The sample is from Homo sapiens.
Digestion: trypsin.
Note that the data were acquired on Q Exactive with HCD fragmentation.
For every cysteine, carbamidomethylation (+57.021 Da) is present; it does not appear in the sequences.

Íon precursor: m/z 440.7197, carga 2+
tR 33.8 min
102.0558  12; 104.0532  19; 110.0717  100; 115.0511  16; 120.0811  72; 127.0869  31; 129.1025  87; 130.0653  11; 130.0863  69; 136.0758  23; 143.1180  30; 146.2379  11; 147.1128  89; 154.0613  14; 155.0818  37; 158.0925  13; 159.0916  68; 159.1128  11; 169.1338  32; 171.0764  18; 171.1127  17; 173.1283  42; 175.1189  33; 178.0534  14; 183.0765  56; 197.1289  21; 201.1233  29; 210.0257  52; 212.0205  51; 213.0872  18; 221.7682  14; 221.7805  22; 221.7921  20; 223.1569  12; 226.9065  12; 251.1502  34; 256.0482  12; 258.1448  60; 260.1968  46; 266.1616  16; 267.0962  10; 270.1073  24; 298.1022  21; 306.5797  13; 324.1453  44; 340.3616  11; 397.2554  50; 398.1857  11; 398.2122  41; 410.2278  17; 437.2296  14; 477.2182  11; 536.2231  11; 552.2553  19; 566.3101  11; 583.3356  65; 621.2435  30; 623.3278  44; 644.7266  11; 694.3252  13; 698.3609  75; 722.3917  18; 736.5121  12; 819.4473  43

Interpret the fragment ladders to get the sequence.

The uncharged mass of the precursor at m/z 440.7197 (2+) is 879.425 Da.

The y series is read from the C-terminus and starts from water plus a proton (19.018):
y1 147.1128: +128.0950 = K
y2 260.1968: +113.0840 = L/I
y3 397.2554: +137.0586 = H
y4 583.3356: +186.0802 = W
y5 698.3609: +115.0253 = D
Gap between the last y ion and the whole peptide (MH+): 182.07 = a gap of unknown composition

Start at 1.007 (a proton) and follow the b series from the N-terminus:
b? 183.0765: +182.0692 = a gap of unknown composition
b? 298.1022: +115.0257 = D
b? 621.2435: +323.1413 = tentatively H + W, order unknown
From the final b ion to the full peptide (MH+, water subtracted): 241.18 = tentatively K + L/I, order unknown

Putting the steps together: [182.0692]DWHLK. This is not a full sequence. I and L are not distinguished.

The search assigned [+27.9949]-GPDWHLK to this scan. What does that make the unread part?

182.0692 Da is [+27.9949]-GP, whose residues add up to 182.069.
Total: 879.424 Da calculated, 879.425 Da from the precursor.

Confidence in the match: high
Peaks accounted for: immonium H 110.0717 | y(1)-H2O 129.1025 | y(1)-NH3 130.0863 | y(1) 147.1128 | a(2) 155.0818 | immonium W 159.0916 | b(2) 183.0765 | y(2) 260.1968 | a(3) 270.1073 | b(3) 298.1022 | y(3) 397.2554 | y(6)(2+) 398.2122 | int(WHL) 437.2296 | int(PDWH) 536.2231 | int(DWHL) 552.2553 | y(4)-NH3 566.3101 | y(4) 583.3356 | b(5) 621.2435 | y(5) 698.3609